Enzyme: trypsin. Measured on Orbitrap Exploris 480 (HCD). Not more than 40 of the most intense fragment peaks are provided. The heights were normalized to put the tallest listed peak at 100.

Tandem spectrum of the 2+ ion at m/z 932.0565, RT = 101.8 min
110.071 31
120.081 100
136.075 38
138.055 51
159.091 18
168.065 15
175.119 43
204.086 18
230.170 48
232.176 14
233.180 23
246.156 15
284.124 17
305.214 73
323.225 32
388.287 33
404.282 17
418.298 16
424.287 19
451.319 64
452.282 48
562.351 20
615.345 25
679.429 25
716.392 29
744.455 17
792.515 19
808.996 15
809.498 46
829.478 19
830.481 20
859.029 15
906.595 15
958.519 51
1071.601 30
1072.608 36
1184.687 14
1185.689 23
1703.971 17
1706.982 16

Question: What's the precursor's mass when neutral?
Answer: M = (m/z − 1.00728) × 2 = 1862.098 Da.

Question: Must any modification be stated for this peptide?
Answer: Yes, the peptide is modified: a TMTpro tag on the N-terminus and a TMTpro tag on K8.

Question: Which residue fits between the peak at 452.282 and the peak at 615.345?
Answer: The step is 163.063; tyrosine (Y) has residue mass 163.063 and matches it.

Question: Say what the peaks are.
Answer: 120.081 (imm. F) | 136.075 (imm. Y) | 305.214 (cleaved tag) | 424.287 (a1) | 452.282 (b1) | 615.345 (b2) | 679.429 (y3) | 716.392 (b3) | 792.515 (y4) | 808.996 (b8 2+) | 829.478 (b4) | 958.519 (b5) | 1071.601 (b6) | 1072.608 (b6 M+1) | 1184.687 (b7)

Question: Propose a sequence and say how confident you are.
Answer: (tmtpro)-FYTIEILK(tmtpro)VE
Estimated probability: 0.99

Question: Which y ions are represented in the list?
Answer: y3 and y4.

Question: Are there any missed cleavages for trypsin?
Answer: 1 missed, following K8.